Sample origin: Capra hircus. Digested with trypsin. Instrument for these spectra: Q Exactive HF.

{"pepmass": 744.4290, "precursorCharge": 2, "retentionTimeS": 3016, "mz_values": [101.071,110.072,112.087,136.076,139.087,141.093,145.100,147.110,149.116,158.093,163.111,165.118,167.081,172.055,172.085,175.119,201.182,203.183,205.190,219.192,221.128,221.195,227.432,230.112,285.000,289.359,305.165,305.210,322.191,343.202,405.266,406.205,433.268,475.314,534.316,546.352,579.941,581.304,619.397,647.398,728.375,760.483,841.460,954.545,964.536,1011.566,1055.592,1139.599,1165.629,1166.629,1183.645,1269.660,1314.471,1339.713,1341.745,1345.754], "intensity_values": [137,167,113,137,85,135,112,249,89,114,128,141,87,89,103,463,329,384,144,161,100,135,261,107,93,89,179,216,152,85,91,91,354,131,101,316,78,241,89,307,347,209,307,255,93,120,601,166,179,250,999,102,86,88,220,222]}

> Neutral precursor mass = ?
Neutral mass: 1486.843 Da; formula: (m/z − 1.00728) × 2.

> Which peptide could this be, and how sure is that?
1) (itraq8)-QTLLFSATFR (0.99)

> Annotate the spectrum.
immonium Q = 101.071, immonium R-17 = 112.087, y_1-17 = 158.093, y_1 = 175.119, y_2-17 = 305.165, cleaved tag = 305.210, y_2 = 322.191, y_3-17 = 406.205, b_1 = 433.268, b_2 = 534.316, y_5 = 581.304, a_3 = 619.397, b_3 = 647.398, y_6 = 728.375, b_4 = 760.483, y_7 = 841.460, y_8 = 954.545, y_9 = 1055.592